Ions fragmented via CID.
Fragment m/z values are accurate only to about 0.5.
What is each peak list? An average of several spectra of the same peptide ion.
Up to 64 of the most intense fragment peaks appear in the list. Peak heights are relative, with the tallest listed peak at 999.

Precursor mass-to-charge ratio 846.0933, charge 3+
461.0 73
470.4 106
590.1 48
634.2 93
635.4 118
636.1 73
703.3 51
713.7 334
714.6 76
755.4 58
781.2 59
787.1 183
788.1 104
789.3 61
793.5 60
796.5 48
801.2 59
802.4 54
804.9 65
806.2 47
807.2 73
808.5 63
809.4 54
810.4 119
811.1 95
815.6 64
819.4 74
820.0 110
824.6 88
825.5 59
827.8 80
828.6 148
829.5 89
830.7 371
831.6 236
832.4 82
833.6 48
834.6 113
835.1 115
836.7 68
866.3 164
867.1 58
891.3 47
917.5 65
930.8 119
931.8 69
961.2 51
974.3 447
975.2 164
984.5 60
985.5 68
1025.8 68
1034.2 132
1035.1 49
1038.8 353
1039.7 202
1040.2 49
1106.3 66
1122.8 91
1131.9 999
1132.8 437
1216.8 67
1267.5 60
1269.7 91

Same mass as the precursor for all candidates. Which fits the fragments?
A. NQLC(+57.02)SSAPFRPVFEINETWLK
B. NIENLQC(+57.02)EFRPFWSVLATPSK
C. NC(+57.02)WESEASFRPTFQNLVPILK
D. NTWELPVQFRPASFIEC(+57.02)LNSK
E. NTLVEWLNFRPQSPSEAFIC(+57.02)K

Option C.

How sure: 99%
Identified fragments:
| m/z | ion |
|---|---|
| 470.4 | y4 |
| 590.1 | b4 |
| 634.2 | b10^2 |
| 635.4 | y11^2 |
| 713.7 | y12^2 |
| 787.1 | y13^2 |
| 796.5 | y7 |
| 806.2 | b6 |
| 830.7 | y14^2 |
| 866.3 | y15^2 |
| 930.8 | y16^2 |
| 974.3 | y17^2 |
| 984.5 | b16^2 |
| 1034.2 | b17^2 |
| 1038.8 | y18^2 |
| 1122.8 | y19-H2O^2 |
| 1131.9 | y19^2 |
| 1267.5 | b10 |
| 1269.7 | y11 |